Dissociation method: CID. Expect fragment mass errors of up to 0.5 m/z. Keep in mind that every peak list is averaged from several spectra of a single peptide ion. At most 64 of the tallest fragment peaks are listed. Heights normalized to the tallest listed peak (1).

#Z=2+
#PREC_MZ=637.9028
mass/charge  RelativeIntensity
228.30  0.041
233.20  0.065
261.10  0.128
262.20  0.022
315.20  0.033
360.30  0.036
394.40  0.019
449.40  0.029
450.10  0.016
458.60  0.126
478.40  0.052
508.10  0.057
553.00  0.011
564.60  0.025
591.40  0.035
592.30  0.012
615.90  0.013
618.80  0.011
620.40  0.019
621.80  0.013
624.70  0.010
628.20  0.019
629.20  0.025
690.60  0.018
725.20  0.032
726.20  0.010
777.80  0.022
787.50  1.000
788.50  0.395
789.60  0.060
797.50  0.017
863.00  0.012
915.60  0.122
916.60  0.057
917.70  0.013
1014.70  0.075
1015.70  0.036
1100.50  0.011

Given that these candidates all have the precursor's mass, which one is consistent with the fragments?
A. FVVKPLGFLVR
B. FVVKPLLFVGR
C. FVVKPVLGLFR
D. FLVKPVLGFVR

The peptide is FLVKPVLGFVR (D). A count of matched b and y ions gives 3 for A, 5 for B, 2 for C and 14 for D.

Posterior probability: 0.99
Peak identities:
233.20  a2
261.10  b2
360.30  b3
458.60  y8 2+
478.40  y4
508.10  y9 2+
564.60  y10 2+
591.40  y5
592.30  y5 isotope
787.50  y7
788.50  y7 isotope
915.60  y8
916.60  y8 isotope
1014.70  y9
1015.70  y9 isotope